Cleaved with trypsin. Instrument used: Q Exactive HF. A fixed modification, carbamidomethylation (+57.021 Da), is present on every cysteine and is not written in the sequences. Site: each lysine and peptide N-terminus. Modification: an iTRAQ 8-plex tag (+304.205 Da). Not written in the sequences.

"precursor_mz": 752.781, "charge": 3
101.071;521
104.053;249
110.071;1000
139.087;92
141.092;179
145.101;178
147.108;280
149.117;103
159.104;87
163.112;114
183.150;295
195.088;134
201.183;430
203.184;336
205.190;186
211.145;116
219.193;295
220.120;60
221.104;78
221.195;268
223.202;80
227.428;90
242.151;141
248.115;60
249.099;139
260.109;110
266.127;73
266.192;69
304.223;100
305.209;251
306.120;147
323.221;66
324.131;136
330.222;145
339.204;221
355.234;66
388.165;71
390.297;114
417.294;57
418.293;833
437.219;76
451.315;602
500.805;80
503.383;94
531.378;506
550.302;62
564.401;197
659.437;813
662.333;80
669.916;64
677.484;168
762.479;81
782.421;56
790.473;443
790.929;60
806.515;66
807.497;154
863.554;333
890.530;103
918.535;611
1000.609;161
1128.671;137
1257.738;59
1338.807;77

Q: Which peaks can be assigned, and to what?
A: y1 +K = 451.315, y2 +I = 564.401, y3 +I = 677.484, y4 +E = 806.515, y5 +G = 863.554, y6 +H = 1000.609, y6^2 = 500.805, y9 +PIQ = 1338.807, y9^2 = 669.916, b1 +L = 418.293, b2 +L = 531.378, b3 +Q = 659.437, b4 +M = 790.473, b5 +Q = 918.535, b7 +PI = 1128.671, y11-17^2 = 790.929, a1 = 390.297, a2 = 503.383, a4 = 762.479, int. PI-28 = 183.150, int. HG = 195.088, int. PI = 211.145, int. LQ = 242.151, int. HGE-18 = 306.120, int. HGE = 324.131, int. QPI = 339.204, int. QMQ = 388.165, Q immonium = 101.071, M immonium = 104.053, H immonium = 110.071, intact tag = 305.209

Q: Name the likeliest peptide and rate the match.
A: LLQMQPIQHGEIIK
Confidence: 99%